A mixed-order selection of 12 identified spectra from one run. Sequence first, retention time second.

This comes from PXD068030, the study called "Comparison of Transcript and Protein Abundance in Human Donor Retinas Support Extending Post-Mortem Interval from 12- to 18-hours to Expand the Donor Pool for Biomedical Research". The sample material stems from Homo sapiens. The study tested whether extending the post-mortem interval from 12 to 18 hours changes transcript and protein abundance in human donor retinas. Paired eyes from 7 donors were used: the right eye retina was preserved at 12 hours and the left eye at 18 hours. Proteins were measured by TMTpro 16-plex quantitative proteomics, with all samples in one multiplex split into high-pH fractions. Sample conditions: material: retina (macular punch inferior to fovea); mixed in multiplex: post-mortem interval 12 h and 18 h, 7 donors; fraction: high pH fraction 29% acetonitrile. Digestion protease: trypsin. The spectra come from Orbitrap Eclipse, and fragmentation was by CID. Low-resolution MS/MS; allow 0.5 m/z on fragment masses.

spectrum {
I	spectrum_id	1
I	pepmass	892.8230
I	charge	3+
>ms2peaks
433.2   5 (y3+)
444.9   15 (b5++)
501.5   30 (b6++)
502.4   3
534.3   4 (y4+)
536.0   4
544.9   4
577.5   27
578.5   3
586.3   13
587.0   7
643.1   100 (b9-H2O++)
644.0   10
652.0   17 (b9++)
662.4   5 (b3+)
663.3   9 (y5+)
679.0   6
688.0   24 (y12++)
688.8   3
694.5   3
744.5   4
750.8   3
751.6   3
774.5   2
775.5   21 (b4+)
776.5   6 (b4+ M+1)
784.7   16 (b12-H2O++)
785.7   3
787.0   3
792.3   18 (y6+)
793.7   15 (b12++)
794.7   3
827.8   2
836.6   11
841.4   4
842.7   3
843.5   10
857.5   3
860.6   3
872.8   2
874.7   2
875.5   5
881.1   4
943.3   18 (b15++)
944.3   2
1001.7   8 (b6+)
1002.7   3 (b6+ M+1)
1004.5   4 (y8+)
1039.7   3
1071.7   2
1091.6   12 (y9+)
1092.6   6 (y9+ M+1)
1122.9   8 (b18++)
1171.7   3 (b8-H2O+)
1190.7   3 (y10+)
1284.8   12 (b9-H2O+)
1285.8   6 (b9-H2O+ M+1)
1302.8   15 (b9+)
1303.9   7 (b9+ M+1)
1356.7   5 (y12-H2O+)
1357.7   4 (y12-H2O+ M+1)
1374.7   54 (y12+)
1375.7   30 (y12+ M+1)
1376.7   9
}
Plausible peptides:
- (+304.21)-DLEILISTLPSVSLVEETEER: very high, 99%
RT (min): 111.9

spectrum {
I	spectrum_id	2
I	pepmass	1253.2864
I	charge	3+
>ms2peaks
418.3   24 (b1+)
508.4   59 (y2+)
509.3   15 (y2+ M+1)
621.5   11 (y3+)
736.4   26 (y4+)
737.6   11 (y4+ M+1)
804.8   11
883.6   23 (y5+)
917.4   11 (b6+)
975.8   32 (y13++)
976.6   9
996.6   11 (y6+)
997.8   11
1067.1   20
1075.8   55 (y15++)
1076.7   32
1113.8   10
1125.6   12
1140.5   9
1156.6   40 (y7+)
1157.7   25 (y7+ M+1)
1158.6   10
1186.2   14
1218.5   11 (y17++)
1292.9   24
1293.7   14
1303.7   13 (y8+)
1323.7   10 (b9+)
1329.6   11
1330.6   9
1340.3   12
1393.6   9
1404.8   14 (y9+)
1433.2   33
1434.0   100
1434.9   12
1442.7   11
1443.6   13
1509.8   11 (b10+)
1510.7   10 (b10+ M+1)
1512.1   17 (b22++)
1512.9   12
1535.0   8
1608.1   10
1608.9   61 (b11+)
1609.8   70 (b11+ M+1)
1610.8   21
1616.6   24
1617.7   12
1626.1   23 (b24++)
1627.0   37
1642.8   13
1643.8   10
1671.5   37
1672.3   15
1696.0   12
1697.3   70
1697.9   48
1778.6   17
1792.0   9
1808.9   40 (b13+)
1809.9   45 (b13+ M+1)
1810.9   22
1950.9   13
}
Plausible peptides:
- (+304.21)-IPDTGEYQDWVSIC(+57.02)QQETFC(+57.02)LFDIGK(+304.21): very high, 99%
RT (min): 112.3

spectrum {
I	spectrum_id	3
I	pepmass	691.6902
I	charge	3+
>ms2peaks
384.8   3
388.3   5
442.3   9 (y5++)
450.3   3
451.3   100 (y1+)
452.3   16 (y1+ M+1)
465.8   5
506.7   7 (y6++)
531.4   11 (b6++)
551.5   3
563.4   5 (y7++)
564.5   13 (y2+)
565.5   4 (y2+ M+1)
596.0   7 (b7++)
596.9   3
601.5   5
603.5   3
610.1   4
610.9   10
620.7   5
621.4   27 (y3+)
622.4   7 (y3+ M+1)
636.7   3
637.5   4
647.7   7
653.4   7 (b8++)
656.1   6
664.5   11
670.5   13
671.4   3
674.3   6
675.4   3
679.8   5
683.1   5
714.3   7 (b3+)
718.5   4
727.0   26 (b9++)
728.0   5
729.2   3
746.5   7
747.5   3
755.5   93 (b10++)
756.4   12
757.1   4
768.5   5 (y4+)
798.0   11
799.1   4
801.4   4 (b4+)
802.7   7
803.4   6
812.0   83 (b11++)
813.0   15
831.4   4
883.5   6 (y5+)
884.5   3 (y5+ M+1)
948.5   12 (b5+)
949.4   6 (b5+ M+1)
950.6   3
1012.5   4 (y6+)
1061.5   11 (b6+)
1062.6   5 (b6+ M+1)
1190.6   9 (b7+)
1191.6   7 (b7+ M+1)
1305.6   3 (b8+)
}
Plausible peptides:
- (+304.21)-DMYSFLEDM(+15.99)GLK(+304.21): very high, 99%
RT (min): 82.6

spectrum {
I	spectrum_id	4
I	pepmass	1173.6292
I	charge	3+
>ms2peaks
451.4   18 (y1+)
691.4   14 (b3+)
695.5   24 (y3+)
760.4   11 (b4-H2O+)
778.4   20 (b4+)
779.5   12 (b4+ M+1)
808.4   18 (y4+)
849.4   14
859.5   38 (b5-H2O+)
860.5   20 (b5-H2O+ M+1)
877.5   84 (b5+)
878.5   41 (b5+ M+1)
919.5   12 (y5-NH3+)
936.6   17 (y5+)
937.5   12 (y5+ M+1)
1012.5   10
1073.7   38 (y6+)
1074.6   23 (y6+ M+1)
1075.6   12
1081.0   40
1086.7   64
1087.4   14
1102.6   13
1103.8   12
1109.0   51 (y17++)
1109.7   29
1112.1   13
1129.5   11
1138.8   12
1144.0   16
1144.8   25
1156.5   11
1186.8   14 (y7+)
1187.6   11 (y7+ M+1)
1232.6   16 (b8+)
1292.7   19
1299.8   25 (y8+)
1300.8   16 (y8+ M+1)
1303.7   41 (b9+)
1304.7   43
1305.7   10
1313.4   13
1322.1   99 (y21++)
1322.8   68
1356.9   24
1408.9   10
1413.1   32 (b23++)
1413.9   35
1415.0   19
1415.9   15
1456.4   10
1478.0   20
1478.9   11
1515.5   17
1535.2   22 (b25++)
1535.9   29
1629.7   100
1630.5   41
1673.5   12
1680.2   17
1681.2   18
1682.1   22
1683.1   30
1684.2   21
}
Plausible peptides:
- (+304.21)-WAESVPEEAPGFSNTSLIILHQLEDK(+304.21): very high, 99%
RT (min): 98.4

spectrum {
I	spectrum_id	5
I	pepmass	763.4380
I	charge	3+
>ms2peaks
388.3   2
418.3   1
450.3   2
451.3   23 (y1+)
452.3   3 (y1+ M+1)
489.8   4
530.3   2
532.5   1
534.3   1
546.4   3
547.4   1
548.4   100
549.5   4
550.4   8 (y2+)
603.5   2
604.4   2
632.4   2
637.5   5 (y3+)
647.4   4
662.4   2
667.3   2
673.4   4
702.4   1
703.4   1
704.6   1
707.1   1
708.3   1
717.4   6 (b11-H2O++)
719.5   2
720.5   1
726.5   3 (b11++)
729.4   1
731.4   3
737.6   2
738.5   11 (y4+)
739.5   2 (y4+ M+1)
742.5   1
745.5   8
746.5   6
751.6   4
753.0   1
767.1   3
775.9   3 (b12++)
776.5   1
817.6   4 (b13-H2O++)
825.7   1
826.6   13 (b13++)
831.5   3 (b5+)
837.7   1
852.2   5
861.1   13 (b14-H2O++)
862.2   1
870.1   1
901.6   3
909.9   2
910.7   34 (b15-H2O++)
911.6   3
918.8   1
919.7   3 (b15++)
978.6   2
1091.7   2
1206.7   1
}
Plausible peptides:
- (+304.21)-ALDVQFLDSGTVTSVK(+304.21): very high, 99%
RT (min): 79.0

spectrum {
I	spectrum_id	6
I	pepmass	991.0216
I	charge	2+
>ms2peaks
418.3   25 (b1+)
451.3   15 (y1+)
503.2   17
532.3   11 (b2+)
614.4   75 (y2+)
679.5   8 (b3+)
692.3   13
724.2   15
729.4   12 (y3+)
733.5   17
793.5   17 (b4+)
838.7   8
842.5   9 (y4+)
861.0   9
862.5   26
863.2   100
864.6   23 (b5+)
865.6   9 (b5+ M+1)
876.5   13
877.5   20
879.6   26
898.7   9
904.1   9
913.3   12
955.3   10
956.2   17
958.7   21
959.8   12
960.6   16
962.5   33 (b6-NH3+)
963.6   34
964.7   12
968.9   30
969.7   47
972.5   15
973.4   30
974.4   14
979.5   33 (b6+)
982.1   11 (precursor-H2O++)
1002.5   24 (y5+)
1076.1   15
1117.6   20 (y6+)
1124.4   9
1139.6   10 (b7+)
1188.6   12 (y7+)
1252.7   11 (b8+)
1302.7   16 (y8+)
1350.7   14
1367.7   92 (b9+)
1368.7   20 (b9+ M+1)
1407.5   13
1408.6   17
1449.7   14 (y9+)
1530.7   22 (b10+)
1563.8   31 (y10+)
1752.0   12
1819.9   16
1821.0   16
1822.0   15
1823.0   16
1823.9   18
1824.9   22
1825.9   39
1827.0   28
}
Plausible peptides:
- (+304.21)-LNFNADC(+57.02)LDYK(+304.21): very high, 99%
RT (min): 70.3

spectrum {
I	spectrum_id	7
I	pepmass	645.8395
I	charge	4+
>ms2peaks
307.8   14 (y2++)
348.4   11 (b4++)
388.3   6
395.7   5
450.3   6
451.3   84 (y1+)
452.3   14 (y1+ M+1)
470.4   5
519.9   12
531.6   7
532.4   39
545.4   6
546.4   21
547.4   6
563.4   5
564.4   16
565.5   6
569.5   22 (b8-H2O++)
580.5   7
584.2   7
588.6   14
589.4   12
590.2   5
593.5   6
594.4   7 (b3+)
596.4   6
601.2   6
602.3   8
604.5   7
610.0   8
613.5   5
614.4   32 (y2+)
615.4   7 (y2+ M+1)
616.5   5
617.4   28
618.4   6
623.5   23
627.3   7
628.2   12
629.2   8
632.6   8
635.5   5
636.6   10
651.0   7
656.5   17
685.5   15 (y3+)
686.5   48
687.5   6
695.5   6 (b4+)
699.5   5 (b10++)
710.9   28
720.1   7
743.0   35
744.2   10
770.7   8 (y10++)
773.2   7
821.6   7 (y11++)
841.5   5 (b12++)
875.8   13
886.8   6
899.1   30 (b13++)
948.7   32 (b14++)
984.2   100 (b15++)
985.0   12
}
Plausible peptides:
- (+304.21)-SMATIMTDEIFHDVAYK(+304.21): very high, 99%
RT (min): 92.2

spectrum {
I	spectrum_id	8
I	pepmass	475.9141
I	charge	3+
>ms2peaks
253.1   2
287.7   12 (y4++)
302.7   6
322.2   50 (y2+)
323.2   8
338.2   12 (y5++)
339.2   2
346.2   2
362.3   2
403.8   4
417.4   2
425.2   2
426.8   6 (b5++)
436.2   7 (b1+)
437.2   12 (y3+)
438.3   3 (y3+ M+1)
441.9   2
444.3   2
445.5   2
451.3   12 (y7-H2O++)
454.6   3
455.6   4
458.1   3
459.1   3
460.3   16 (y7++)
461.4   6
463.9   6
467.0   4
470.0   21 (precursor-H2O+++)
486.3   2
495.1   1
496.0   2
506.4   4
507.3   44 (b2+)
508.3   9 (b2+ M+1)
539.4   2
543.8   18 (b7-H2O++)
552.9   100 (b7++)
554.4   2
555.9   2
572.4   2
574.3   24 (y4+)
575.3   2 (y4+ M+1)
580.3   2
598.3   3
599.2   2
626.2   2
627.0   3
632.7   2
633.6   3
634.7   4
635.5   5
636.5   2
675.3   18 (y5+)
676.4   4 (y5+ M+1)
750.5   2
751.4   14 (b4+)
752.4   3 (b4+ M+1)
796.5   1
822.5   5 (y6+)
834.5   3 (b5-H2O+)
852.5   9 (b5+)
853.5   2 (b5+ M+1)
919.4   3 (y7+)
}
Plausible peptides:
- (+304.21)-MAPFTHDFR: very high, 99%
RT (min): 49.2

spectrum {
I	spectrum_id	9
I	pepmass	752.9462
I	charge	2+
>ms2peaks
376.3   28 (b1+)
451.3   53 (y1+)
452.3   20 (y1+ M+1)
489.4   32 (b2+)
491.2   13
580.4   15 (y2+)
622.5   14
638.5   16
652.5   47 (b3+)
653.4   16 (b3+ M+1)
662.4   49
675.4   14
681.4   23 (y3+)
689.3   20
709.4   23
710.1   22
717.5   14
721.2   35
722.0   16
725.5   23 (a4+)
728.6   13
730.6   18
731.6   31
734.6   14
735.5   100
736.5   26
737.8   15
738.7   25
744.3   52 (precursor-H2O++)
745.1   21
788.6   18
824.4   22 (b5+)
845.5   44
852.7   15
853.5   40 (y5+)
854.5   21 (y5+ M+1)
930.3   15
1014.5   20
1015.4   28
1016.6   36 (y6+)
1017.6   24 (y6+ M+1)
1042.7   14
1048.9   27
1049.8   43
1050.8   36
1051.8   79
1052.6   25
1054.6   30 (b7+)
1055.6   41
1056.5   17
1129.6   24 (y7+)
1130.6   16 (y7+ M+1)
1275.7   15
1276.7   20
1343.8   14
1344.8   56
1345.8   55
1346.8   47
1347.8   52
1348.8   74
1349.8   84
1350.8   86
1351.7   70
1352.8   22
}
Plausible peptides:
- (+304.21)-ALYTATEK(+304.21): very high, 99%
RT (min): 45.9

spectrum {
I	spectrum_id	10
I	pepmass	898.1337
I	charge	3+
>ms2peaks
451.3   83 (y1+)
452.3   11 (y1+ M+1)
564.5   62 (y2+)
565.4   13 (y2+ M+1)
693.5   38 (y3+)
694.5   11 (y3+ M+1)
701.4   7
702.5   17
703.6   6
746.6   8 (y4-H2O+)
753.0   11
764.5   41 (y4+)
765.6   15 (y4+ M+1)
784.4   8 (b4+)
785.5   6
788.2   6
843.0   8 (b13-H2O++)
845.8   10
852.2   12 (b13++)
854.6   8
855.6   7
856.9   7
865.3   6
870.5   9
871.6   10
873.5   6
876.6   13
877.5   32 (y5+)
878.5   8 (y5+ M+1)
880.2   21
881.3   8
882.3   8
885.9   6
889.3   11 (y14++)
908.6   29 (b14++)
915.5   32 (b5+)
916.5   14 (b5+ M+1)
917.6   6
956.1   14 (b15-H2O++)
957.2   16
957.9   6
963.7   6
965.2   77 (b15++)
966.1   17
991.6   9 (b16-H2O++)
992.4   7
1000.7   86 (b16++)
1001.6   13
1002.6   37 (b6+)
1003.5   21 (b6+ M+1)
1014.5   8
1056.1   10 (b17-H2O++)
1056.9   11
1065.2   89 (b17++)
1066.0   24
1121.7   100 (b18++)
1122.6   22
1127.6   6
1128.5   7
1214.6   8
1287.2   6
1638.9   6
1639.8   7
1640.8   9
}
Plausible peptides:
- (+304.21)-SFNMMSPTGDNSELLAEIK(+304.21): very high, 99%
RT (min): 86.1

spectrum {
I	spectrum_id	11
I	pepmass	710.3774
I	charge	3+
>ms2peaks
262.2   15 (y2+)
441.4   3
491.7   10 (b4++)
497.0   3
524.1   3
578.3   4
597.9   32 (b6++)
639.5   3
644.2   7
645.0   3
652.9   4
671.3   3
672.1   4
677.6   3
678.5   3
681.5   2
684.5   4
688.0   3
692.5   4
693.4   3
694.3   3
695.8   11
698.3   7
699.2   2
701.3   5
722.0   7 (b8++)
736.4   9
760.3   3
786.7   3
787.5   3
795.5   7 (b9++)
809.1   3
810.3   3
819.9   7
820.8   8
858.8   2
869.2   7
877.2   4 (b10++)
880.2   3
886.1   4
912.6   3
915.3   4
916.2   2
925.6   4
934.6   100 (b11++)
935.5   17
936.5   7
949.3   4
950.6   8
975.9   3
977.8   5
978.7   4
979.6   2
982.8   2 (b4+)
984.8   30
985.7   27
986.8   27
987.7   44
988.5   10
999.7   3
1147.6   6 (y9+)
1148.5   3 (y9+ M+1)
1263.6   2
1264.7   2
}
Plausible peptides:
- (+304.21)-K(+304.21)GSTPDFTFYDSR: very high, 99%
RT (min): 54.3

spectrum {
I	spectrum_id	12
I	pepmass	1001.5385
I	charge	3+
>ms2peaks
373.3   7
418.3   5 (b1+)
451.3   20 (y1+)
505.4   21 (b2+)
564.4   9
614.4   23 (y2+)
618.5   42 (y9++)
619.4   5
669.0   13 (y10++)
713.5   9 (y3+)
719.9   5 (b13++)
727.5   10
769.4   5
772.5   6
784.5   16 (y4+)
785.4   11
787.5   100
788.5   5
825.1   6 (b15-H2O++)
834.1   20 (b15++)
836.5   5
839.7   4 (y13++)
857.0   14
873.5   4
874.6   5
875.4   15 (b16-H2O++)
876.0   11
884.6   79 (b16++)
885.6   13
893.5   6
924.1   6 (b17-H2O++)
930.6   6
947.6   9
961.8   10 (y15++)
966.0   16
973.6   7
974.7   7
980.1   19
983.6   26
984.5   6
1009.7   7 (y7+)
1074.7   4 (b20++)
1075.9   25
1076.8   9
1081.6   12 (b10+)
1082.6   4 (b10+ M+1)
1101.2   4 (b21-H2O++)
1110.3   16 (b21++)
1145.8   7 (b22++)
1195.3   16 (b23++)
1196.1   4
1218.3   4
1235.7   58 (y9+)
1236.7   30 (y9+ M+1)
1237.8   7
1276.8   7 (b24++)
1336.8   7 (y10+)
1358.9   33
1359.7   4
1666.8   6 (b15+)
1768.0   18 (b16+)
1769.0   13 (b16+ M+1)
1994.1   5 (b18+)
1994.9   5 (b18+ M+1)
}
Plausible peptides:
- (+304.21)-ISGGSGSGSSPFLDLTPEPGAAVYK(+304.21): very high, 99%
RT (min): 81.3